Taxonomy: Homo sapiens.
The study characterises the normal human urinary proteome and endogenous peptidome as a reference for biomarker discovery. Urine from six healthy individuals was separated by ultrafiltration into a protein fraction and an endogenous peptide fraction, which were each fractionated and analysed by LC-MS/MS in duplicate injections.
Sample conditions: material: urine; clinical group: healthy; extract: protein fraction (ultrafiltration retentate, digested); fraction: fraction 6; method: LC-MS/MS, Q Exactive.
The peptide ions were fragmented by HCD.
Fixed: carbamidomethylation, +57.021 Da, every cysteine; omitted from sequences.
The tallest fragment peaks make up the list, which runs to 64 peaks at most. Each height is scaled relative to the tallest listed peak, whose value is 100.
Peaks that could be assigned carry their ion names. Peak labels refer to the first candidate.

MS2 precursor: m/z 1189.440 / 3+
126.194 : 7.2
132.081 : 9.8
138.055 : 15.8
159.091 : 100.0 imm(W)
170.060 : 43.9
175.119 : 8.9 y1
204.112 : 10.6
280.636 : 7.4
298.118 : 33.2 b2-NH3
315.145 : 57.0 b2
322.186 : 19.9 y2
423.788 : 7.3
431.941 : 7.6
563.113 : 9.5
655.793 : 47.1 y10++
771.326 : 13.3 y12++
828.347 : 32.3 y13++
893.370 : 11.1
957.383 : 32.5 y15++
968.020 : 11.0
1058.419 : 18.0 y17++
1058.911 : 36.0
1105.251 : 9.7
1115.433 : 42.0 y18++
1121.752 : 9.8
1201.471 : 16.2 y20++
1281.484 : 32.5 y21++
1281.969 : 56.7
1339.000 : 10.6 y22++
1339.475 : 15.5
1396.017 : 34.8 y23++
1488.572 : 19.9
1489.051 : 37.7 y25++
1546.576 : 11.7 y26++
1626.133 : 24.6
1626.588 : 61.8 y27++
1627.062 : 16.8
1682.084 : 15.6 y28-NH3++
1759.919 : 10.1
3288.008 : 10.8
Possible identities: {"WQCDGQ(+0.98)NDCGDNSDEENCAPRECTESEFR": "uncertain", "WQCDGQNDCGDNSDEENCAPRECTESEFR as its M+1 isotope": "uncertain"}
Protein: Low-density lipoprotein receptor-related protein 2 (LRP2, P98164)
Taxon: Homo sapiens
Neutral mass: 3565.298 Da